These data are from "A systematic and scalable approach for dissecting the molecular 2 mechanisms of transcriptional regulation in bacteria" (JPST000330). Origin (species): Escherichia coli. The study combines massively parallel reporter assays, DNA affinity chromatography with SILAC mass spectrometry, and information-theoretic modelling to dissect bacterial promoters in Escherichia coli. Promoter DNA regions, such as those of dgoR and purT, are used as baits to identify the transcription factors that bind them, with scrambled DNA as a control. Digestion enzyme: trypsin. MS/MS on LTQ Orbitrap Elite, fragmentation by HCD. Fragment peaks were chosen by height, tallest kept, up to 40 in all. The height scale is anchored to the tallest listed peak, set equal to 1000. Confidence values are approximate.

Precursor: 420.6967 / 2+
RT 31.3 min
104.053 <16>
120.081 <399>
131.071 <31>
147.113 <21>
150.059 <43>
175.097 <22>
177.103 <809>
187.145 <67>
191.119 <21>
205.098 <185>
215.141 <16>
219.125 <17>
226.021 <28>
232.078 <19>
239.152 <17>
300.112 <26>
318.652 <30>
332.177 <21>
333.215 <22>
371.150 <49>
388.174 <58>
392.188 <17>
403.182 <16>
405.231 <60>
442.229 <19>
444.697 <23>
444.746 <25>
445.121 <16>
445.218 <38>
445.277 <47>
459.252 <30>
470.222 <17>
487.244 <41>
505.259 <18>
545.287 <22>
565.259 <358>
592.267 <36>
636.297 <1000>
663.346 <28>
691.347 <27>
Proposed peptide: GFAC(cam)RVM [confident, 99%]
Modifications: carbamidomethylation on C4 | Elemental formula: C35H57N11O9S2 | Monoisotopic mass: 839.3782 Da | Precursor mass error: +0.8 ppm | Bond coverage: 6 of 6 | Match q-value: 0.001 | Protein: Ribosomal RNA large subunit methyltransferase I (rlmI, Q8XD85) | Location: 390-396 | Organism: Escherichia coli | Neutral mass: 839.379 Da | Residues the ladder does not order: none
Interpreted peaks: Imm-M 104.053, Imm-F 120.081, y1 150.059, a2 177.103, b2 205.098, int AC(cam) 232.078, y5(2+) 318.652, int AC(cam)R 388.174, y6(2+) 392.188, y3 405.231, int AC(cam)RV 487.244, y4 565.259, b5 592.267, y5 636.297